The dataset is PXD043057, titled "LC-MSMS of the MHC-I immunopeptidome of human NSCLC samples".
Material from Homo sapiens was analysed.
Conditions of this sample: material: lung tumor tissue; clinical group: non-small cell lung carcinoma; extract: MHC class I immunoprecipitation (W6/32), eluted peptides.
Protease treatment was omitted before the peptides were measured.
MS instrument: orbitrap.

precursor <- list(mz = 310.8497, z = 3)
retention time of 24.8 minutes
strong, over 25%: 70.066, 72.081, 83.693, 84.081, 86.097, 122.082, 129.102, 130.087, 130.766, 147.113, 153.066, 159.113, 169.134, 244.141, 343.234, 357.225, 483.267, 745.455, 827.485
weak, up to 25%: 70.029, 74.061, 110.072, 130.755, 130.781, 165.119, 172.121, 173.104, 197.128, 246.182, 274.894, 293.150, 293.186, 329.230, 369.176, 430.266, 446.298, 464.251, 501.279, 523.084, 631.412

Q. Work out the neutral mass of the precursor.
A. Take the m/z, subtract 1.00728, multiply what remains by 3, and you get 929.527 Da.

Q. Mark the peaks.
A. 147.113 y1 +K; 74.061 y1(2+); 246.182 y2 +V; 343.234 y3 +P; 172.121 y3(2+); 430.266 y4 +S; 244.141 b2 +RS; 357.225 b3 +L; 501.279 b5 +GS; 129.102 y1-H2O; 130.087 y1-NH3; 483.267 b5-H2O; 329.230 a3; 169.134 int. PV-CO; 197.128 int. PV; 70.066 Imm-P; 72.081 Imm-V; 84.081 Imm-K-NH3; 86.097 Imm-L/I

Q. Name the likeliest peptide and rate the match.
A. RSLGSSPVK 99%

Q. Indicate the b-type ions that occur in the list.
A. b2, b3 and b5.